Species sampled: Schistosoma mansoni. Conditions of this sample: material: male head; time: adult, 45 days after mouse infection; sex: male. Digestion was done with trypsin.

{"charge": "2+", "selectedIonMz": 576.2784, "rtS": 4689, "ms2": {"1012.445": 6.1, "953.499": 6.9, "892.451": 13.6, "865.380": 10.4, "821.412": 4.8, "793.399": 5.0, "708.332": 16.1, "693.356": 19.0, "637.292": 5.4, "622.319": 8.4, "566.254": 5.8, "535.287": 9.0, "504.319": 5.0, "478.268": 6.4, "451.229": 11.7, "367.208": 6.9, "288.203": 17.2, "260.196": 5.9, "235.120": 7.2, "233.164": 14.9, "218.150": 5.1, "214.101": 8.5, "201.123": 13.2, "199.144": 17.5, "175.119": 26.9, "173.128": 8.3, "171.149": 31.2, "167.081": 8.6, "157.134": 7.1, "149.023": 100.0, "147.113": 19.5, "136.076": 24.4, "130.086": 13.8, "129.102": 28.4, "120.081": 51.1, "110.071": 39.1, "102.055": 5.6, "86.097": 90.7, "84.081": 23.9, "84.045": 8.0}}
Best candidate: QMAIAADFER
Match confidence: 99%
Monoisotopic mass: 1150.5441 Da
Precursor mass error: -1.6 ppm
Share of listed intensity explained: 33%
Source protein: Aspartate--tRNA ligase, cytoplasmic (G4VJ11)
Taxon: Schistosoma mansoni
Order not shown by the fragments: Q1-M2, F8-E9
Peak annotations: 84.045 is imm(E-H2O), 86.097 is imm(L/I), 102.055 is imm(E), 120.081 is imm(F), 175.119 is y1, 451.229 is y3, 566.254 is y4, 637.292 is y5, 708.332 is y6, 821.412 is y7, 892.451 is y8
Probably co-isolated: VVFIASGPYAK [z=2] - 147.113 is y1, 199.144 is b2, 218.150 is y2, 478.268 is y4, 535.287 is y5, 622.319 is y6, 693.356 is y7